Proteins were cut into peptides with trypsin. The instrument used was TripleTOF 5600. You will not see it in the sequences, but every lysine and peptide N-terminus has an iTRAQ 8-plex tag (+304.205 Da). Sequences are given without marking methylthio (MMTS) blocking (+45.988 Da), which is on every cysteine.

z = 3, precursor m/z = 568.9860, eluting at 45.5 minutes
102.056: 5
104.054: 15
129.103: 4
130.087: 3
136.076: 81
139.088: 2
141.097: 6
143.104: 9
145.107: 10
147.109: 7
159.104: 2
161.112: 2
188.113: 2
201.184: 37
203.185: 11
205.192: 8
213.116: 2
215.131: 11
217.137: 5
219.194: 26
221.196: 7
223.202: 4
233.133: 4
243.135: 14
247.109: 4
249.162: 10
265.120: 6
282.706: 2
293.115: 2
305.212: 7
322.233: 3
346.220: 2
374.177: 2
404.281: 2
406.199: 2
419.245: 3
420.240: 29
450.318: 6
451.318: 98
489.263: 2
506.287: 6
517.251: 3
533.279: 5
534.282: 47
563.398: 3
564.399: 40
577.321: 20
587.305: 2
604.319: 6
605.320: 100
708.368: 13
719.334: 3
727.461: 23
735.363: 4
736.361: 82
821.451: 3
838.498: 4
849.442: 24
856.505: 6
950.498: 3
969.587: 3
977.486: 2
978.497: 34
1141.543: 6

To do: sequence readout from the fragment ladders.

Precursor m/z 568.9860 at 3+ works out to 1703.936 Da neutral mass.

y-ion ladder, read starting at the C-terminus, from H2O plus a proton (19.018):
y1 451.318: +432.300 = K(+304.21)
y2 564.399: +113.081 = L/I
y3 727.461: +163.062 = Y
y4 856.505: +129.044 = E
y5 969.587: +113.082 = L/I
Gap from the last y ion to MH+: 735.36 = a stretch that the mass alone does not identify

b-ion series, N-terminus onward, starting at 1.007 (a proton):
b1 420.240: +419.233 = D with the terminal +304.21
b2 534.282: +114.042 = N
b3 605.320: +71.038 = A
b4 736.361: +131.041 = M
b5 849.442: +113.081 = L/I
b6 978.497: +129.055 = E
b7 1141.543: +163.046 = Y
Mass difference, last b ion to MH+ minus H2O: 545.39 = possibly K(+304.21) + L/I (order not shown)

It matches DNAMLEYLK, which is 1703.938 Da by calculation. Caveat: nothing in these steps tells L from I.

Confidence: very strong, 99%
Peak identities: {"b3": 605.320, "y1": 451.318, "b4": 736.361, "Imm-Y": 136.076, "b2": 534.282, "y2": 564.399, "b6": 978.497, "b1": 420.240, "b5": 849.442, "y3": 727.461, "a3": 577.321, "Imm-M": 104.054, "internal LE": 243.135, "a4": 708.368, "whole tag": 305.212, "a2": 506.287, "internal EY-CO": 265.120, "y4": 856.505, "b7": 1141.543, "Imm-E": 102.056, "y4-H2O": 838.498, "y5": 969.587, "b2-NH3": 517.251, "a5": 821.451, "b4-NH3": 719.334, "internal MLE": 374.177, "internal LEY": 406.199, "y2++": 282.706, "internal EY": 293.115, "b3-H2O": 587.305}